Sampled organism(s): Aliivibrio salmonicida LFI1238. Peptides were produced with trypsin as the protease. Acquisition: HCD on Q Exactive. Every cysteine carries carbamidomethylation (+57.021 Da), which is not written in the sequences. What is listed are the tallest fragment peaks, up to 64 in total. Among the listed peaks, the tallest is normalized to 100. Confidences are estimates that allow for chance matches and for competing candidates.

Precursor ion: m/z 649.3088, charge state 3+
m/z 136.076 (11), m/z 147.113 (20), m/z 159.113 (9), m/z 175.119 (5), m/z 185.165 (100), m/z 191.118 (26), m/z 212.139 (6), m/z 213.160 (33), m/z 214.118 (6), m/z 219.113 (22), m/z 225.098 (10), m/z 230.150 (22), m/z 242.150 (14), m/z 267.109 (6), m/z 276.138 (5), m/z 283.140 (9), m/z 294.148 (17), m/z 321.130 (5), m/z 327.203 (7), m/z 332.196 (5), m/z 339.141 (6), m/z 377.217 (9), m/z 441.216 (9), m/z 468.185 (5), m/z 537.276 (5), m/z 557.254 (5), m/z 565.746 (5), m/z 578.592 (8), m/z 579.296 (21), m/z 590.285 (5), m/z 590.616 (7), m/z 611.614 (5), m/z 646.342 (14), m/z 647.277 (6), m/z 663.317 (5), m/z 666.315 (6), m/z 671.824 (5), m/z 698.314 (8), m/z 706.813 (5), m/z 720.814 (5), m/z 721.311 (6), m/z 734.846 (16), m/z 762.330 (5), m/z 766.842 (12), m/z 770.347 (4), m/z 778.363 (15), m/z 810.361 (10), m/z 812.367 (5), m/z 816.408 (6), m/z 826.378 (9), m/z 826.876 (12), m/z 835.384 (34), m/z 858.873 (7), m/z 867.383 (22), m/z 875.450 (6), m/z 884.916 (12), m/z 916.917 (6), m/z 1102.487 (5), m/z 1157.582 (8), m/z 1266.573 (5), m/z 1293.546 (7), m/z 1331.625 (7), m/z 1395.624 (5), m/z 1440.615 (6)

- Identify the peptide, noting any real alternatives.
  IVNSHEEERFTYFM[Oxidation]K [near certain, 99%]

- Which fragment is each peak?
  147.113 [y1]; 294.148 [y2]; 441.216 [y3]; 1266.573 [y9]; 1395.624 [y10]; 698.314 [y10²⁺]; 766.842 [y11²⁺]; 810.361 [y12²⁺]; 867.383 [y13²⁺]; 578.592 [y13³⁺]; 916.917 [y14²⁺]; 611.614 [y14³⁺]; 213.160 [b2]; 327.203 [b3]; 671.824 [b11²⁺]; 230.150 [y2-CH4SO]; 276.138 [y2-H2O]; 377.217 [y3-CH4SO]; 1331.625 [y10-CH4SO]; 666.315 [y10-CH4SO²⁺]; 734.846 [y11-CH4SO²⁺]; 778.363 [y12-CH4SO²⁺]; 835.384 [y13-CH4SO²⁺]; 858.873 [y13-NH3²⁺]; 884.916 [y14-CH4SO²⁺]; 185.165 [a2]; 214.118 [internal VN]; 225.098 [internal SH]; 267.109 [internal HE]; 321.130 [internal NSH-H2O]; 339.141 [internal NSH]; 468.185 [internal NSHE]; 136.076 [imm(Y)]
Probable co-eluting peptide: AFLQISEPGQSAAPHQHK, charge 3, m/z 649.33; its peaks: 219.113 [b2]; 332.196 [b3]; 646.342 [y5]; 875.450 [y8]; 1157.582 [y11]